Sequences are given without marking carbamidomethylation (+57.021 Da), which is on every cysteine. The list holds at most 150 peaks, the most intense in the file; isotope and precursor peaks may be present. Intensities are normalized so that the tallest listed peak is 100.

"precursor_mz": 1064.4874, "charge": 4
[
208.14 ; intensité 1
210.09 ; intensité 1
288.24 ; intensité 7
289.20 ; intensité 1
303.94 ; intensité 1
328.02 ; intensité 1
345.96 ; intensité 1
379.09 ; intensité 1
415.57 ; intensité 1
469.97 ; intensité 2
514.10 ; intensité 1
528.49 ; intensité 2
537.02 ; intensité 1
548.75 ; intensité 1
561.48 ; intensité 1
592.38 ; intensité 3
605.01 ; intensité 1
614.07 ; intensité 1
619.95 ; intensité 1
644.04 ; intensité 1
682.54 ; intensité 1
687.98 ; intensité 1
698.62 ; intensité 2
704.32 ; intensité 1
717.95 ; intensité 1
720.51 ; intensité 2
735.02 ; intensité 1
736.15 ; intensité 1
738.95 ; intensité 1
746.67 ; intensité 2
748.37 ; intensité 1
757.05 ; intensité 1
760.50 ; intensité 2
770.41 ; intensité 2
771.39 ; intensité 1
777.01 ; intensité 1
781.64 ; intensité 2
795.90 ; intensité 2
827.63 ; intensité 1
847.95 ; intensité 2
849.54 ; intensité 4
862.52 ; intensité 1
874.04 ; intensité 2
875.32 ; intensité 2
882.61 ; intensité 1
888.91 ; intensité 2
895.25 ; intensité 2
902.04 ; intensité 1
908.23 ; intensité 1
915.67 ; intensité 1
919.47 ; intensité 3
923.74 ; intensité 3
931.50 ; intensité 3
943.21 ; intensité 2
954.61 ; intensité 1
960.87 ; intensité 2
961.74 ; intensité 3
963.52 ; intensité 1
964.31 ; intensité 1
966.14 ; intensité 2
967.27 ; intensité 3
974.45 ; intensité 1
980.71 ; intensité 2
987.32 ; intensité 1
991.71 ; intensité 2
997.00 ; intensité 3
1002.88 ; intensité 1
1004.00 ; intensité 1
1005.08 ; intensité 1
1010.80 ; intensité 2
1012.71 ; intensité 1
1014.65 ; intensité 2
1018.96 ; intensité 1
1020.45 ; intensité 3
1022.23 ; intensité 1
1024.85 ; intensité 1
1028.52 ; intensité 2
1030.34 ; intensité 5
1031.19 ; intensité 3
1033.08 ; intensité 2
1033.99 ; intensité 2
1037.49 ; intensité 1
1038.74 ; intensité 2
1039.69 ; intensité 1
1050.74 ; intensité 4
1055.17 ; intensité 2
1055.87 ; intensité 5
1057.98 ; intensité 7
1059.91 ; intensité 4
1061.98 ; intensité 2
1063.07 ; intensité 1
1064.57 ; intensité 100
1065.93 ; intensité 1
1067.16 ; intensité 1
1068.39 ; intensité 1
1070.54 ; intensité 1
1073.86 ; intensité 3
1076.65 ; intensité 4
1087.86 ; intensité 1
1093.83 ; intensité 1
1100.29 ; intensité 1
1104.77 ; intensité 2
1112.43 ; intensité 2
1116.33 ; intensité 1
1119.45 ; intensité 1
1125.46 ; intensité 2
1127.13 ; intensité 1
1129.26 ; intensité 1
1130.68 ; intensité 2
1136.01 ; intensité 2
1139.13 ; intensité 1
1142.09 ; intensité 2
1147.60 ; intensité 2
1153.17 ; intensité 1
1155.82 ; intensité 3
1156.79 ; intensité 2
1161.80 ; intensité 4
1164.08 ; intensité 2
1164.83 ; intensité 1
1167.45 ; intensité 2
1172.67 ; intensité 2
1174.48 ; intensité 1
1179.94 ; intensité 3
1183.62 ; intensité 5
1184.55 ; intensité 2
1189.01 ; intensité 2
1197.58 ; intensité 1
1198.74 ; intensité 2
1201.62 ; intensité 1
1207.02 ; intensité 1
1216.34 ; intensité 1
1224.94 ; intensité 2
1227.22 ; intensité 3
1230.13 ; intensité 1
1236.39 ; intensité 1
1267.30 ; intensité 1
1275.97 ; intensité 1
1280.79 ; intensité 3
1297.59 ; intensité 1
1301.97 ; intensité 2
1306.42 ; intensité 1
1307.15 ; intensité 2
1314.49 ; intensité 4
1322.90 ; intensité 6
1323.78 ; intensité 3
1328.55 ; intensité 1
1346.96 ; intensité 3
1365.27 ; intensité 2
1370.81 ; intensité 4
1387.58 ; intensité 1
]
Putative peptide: FRCPEAM[Oxidation]FQPSFLGMESAGIHETSYNSIMKCDIDIR as its M+1 isotope (confidence 65%) or FRCP[Oxidation]EAMFQPSFLGMESAGIHETSYNSIMKCDIDIR as its M+1 isotope (confidence 20%) or other (confidence 15%)
Same sequence; the site is what is uncertain.
Protein's organism: Caenorhabditis elegans | Measured neutral mass: 4253.920 Da (M+1 peak)
Peak identities (best match): 288.24 y2 | 1183.62 b9 | 1059.91 prec-H2O 4+ | 1076.65 y18 2+ | 1314.49 y23 2+ | 1370.81 y24 2+ | 1050.74 y8 | 1155.82 y20 2+ | 919.47 y7 | 1280.79 b10 | 592.38 b9 2+ | 528.49 b8 2+ | 1112.43 y19 2+ | 1184.55 b9 M+1 | 345.96 b5 2+ | 561.48 b4

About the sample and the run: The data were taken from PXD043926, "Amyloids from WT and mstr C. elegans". The specimen is from Caenorhabditis elegans. Conditions of this sample: strain: N2; genotype: wild type; material: whole worms; time: young adult; extract: amyloid enrichment (water-recovered, NaCl-precipitated insoluble fraction). The protease here was trypsin. These are HCD spectra acquired on Orbitrap Fusion Lumos. Fragment tolerance: 0.5 m/z.